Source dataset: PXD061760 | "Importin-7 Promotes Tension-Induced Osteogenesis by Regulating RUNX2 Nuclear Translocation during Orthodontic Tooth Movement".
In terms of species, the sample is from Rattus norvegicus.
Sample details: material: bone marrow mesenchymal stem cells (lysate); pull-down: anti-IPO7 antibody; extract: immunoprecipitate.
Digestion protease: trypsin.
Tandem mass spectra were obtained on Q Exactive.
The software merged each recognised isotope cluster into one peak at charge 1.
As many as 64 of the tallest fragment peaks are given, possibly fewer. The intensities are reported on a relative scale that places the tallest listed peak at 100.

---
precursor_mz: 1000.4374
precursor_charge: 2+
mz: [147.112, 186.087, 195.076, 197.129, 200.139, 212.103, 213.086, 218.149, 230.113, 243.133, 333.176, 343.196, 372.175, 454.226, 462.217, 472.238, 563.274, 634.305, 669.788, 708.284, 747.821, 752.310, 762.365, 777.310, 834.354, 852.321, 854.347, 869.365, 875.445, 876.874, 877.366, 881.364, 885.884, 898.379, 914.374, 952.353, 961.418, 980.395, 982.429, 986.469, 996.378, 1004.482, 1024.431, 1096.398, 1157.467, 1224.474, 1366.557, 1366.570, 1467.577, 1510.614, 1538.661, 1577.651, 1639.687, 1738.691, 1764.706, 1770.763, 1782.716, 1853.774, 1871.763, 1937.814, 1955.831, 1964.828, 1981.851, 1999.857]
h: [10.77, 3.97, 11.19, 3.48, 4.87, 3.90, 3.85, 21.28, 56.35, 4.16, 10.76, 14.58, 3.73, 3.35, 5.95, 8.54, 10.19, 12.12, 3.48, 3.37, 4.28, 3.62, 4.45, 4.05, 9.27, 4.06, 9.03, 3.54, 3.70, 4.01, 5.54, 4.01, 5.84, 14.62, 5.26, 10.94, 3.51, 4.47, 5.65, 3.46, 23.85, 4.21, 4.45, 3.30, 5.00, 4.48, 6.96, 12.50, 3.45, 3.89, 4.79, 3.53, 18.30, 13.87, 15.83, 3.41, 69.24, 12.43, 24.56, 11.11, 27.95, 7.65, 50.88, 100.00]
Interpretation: TQLEELEDELQATEDAK plus a calcium ion in place of two protons (+37.947 Da), site not determined
Confidence: highly likely, 90%
Marked peaks: 147.112: y1, 200.139: y2-H2O, 212.103: b2-H2O, 213.086: b2-NH3, 218.149: y2, 230.113: b2, 243.133: int LE, 333.176: y3, 343.196: b3, 454.226: b4-H2O, 462.217: y4, 472.238: b4, 563.274: y5, 634.305: y6, 752.310: b6, 762.365: y7, 875.445: y8, 876.874: y15-H2O^2, 877.366: y15-NH3^2, 881.364: b7, 885.884: y15^2, 986.469: y9-H2O, 996.378: b8, 1004.482: y9, 1366.570: b11, 1510.614: y13-H2O, 1538.661: b13, 1639.687: y14-H2O, 1764.706: b15-H2O, 1770.763: y15, 1782.716: b15, 1853.774: b16, 1999.857: precursor